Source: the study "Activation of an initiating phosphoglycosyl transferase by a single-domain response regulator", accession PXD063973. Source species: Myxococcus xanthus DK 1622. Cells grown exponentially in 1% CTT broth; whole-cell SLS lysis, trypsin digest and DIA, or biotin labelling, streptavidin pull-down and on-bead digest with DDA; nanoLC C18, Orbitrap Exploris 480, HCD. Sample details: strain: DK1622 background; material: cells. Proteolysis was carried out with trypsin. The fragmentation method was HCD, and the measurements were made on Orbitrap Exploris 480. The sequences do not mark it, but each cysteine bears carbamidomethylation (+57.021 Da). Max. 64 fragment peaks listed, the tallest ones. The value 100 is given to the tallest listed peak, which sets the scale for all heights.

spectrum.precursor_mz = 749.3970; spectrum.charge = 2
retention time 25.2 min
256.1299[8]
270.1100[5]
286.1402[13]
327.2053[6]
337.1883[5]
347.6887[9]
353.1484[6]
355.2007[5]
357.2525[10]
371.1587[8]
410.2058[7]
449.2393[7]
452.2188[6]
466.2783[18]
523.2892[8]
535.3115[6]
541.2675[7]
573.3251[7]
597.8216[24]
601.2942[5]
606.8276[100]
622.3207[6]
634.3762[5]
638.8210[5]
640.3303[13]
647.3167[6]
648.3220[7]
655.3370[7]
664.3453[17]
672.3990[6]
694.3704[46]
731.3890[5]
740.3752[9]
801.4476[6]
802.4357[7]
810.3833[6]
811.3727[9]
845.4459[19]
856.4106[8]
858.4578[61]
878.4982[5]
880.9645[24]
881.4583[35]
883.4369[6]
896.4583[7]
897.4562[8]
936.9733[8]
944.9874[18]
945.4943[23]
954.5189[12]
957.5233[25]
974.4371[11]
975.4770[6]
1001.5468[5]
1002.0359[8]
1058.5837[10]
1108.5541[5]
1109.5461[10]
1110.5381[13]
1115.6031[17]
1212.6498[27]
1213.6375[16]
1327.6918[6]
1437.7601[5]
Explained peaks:
mz,ion
606.8276,y(12)(2+)
858.4578,y(8)
1212.6498,y(12)
957.5233,y(9)
597.8216,y(12)-H2O(2+)
664.3453,y(13)(2+)
1115.6031,y(11)
286.1402,b(3)
640.3303,b(7)
1058.5837,y(10)
357.2525,y(3)
740.3752,p-H2O(2+)
256.1299,internal PGT
371.1587,internal DPGT
573.3251,y(5)
655.3370,y(13)-H2O(2+)
541.2675,b(6)
672.3990,y(6)
801.4476,y(7)
622.3207,b(7)-H2O
1327.6918,y(13)
270.1100,internal DPG
355.2007,internal PGTV
Proposed peptides:
  GIDPGTVGEVTDLPK (0.99)
Elemental formula: C65H108N16O24
Calculated monoisotopic mass: 1496.7722 Da
Precursor error: +4.8 ppm
Explained intensity: 48%
Bond coverage: 10 of 14
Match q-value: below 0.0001
Measured neutral mass: 1496.779 Da
Order not shown by the fragments: G1-I2, T11-D12, L13-K15